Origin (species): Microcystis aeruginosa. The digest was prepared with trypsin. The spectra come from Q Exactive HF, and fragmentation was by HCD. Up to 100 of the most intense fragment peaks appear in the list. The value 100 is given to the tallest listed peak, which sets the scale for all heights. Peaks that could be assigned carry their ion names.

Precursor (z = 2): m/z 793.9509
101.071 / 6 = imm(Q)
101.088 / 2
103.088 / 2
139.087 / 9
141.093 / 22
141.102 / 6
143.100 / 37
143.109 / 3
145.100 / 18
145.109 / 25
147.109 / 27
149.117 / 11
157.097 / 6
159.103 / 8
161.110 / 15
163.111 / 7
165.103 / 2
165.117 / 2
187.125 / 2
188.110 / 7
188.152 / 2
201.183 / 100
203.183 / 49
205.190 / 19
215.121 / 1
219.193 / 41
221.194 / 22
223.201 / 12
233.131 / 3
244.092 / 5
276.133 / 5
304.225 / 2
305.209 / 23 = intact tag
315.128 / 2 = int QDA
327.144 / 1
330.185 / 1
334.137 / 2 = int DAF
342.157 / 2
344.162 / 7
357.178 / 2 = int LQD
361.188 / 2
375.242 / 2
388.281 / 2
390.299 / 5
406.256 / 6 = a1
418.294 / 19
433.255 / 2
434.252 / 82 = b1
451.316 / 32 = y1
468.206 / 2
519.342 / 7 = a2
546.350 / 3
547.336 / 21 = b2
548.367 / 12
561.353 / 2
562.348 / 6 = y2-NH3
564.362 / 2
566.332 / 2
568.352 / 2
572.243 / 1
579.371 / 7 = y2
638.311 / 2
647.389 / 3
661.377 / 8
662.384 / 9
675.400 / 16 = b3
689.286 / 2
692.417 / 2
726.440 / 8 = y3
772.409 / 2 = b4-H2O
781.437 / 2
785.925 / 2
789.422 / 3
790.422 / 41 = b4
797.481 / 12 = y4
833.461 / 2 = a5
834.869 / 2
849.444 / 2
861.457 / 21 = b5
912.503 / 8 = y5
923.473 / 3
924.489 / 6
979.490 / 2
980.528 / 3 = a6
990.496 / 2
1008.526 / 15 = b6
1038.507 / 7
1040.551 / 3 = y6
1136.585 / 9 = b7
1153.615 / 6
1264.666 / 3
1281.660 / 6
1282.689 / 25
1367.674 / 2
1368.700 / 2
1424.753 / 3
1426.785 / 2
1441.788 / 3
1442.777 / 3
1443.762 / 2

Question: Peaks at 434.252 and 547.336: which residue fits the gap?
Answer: The spacing comes out at 113.084. That corresponds to leucine or isoleucine (L/I), residue mass 113.084.

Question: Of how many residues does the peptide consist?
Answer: A total of 8 residues.

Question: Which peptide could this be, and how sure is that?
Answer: [iTRAQ8plex]-ELQDAFQK[iTRAQ8plex]
Posterior probability: 0.99

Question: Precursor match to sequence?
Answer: Taking 793.9535 as the calculated m/z, the error equals -3.3 ppm.